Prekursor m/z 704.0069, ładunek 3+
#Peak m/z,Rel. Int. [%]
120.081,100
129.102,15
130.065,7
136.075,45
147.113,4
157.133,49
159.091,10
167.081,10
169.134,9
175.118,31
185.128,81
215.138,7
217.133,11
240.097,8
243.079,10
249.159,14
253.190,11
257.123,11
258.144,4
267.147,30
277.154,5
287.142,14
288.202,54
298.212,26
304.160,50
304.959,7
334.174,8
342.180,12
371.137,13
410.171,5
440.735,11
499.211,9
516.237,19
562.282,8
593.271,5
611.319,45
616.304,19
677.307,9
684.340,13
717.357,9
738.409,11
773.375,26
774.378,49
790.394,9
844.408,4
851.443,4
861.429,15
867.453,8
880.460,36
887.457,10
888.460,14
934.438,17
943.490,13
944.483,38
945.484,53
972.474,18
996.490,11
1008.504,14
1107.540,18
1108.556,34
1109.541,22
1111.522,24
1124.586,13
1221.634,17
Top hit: EMQQWSVPPFPVSGHDIR (90%)
Molecular formula: C95H140N26O27S; Calculated monoisotopic mass: 2109.0102 Da; Precursor error: -5.4 ppm; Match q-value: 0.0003; Protein match: CCA tRNA nucleotidyltransferase 1, mitochondrial (Trnt1, Q8K1J6); Taxon: Mus musculus; Neutral mass: 2108.999 Da
Fragment ions:
mz,ion
120.081,immonium F
159.091,immonium W
175.118,y1
243.079,b2-H2O
288.202,y2
342.180,internal-PPF
371.137,b3-H2O
440.735,y8 2+
611.319,y11 2+
684.340,y6
880.460,y8
1124.586,y10
1221.634,y11

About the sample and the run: Sample: Mus musculus. Experimental condition: material: male germ cells; fraction: fraction 3. Cleaved with trypsin. Instrument = Q Exactive HF; fragmentation = HCD.